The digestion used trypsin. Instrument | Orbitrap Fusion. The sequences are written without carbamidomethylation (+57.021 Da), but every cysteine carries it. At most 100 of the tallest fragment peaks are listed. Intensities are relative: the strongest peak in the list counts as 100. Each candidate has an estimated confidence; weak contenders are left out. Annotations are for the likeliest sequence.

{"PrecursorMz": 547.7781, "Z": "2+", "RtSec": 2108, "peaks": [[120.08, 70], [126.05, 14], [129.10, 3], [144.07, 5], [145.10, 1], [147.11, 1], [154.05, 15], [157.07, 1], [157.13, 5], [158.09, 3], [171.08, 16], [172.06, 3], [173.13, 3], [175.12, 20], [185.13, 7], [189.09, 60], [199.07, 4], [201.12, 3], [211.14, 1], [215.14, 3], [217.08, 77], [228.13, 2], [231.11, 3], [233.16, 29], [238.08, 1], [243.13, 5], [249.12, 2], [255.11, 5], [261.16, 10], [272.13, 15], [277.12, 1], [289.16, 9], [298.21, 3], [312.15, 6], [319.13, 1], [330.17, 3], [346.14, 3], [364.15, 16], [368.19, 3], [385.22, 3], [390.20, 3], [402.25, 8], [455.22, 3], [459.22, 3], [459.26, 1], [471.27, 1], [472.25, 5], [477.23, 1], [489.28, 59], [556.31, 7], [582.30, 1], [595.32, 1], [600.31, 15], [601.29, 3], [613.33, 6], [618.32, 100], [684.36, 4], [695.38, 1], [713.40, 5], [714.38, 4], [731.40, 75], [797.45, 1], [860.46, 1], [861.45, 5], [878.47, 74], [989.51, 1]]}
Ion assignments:
| m/z | ion |
|---|---|
| 120.08 | immonium F |
| 158.09 | y1-NH3 |
| 173.13 | internal SL-CO |
| 175.12 | y1 |
| 189.09 | a2 |
| 199.07 | b2-H2O |
| 201.12 | internal SL |
| 215.14 | internal LE-CO |
| 217.08 | b2 |
| 228.13 | internal LN |
| 233.16 | internal FL-CO |
| 243.13 | internal LE |
| 249.12 | internal EF-CO |
| 261.16 | internal FL |
| 272.13 | y2-NH3 |
| 277.12 | internal EF |
| 289.16 | y2 |
| 312.15 | internal LES-H2O |
| 330.17 | internal LES |
| 346.14 | b3-H2O |
| 364.15 | b3 |
| 385.22 | y3-NH3 |
| 390.20 | internal EFL |
| 402.25 | y3 |
| 459.22 | b4-H2O |
| 471.27 | y4-H2O |
| 472.25 | y4-NH3 |
| 477.23 | b4 |
| 489.28 | y4 |
| 600.31 | y5-H2O |
| 601.29 | y5-NH3 |
| 618.32 | y5 |
| 713.40 | y6-H2O |
| 714.38 | y6-NH3 |
| 731.40 | y6 |
| 860.46 | y7-H2O |
| 861.45 | y7-NH3 |
| 878.47 | y7 |
| 989.51 | y8-H2O |
Assignment: SEFLESLNR, probability 0.99
PTMs: none
Chemical formula: C47H75N13O17
Monoisotopic mass: 1093.5404 Da
Precursor mass error: +1.1 ppm
Share of listed intensity explained: 86%
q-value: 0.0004
Neutral mass: 1093.542 Da